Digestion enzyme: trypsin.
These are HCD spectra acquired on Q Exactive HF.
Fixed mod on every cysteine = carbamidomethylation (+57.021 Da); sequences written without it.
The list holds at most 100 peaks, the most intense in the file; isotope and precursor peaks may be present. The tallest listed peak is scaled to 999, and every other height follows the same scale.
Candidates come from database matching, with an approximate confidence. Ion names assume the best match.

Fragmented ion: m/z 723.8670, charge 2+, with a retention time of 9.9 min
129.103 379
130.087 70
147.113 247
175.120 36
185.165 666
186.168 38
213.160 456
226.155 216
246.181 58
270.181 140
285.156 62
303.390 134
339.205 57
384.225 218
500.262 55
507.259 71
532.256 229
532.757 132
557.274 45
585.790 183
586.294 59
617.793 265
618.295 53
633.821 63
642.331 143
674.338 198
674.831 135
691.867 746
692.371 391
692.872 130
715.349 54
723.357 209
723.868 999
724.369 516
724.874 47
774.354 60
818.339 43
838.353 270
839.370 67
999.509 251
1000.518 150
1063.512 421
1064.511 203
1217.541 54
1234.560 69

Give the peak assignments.
147.11 -> y1 +K; 246.18 -> y2 +V; 507.26 -> y4 +M[+15.9949]N; 838.35 -> y7 +SDE; 1063.51 -> y9 +PK; 532.26 -> y9 2+; 1234.56 -> y11 +GN; 617.79 -> y11 2+; 674.34 -> y12 2+ +L; 213.16 -> b2 +VL; 270.18 -> b3 +G; 384.23 -> b4 +N; 129.10 -> y1-H2O; 130.09 -> y1-NH3; 999.51 -> y9-CH4SO; 500.26 -> y9-CH4SO 2+; 1217.54 -> y11-NH3; 585.79 -> y11-CH4SO 2+; 642.33 -> y12-CH4SO 2+; 185.17 -> a2; 691.87 -> precursor-CH4SO 2+; 715.35 -> precursor-NH3 2+; 723.87 -> precursor 2+; 226.16 -> internal PK; 285.16 -> internal LGN; 186.17 -> a2 isotope; 532.76 -> y9 2+ isotope; 586.29 -> y11-CH4SO 2+ isotope; 618.30 -> y11 2+ isotope; 692.37 -> precursor-CH4SO 2+ isotope; 692.87 -> precursor-CH4SO 2+ 2nd isotope; 724.37 -> precursor 2+ isotope; 724.87 -> precursor 2+ 2nd isotope; 1000.52 -> y9-CH4SO isotope; 1064.51 -> y9 isotope

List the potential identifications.
  VLGNPKSDEM[+15.9949]NVK: very high

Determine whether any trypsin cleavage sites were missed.
Yes, 1: after K6.

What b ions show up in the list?
b2, b3 and b4.